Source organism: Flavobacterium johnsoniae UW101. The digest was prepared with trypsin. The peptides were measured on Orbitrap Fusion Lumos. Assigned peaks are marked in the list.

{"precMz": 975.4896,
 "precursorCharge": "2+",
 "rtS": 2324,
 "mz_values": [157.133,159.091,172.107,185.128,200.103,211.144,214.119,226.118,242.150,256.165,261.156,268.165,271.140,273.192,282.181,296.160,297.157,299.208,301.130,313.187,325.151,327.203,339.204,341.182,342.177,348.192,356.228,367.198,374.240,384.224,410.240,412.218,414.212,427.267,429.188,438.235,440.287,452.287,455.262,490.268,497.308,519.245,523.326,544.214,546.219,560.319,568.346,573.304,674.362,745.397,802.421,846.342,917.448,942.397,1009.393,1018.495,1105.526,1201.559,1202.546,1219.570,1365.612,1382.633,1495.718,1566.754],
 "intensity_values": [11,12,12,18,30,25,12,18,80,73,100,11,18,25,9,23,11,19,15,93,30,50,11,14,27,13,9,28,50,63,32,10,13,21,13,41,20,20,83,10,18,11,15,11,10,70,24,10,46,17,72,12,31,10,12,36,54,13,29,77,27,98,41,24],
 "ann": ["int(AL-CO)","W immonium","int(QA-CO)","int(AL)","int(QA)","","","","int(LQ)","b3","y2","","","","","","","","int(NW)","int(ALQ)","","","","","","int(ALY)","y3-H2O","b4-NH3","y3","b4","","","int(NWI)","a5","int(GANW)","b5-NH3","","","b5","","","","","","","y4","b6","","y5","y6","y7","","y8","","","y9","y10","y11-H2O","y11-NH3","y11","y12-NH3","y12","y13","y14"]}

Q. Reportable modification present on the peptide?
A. Yes, it carries deamidation on N11.

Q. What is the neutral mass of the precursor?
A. 1948.965 Da, obtained as 2 × (m/z − 1.00728).

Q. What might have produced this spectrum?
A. AALQALYNSTN[Deamidated]GANWINK
Match confidence: 0.99
Other contenders: none found

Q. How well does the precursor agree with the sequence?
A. That is an error of +0.2 ppm, since the calculated m/z is 975.4894.

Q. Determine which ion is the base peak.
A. m/z 261.156 is due to y2, that is, the last 2 residues (NK), charge 1+.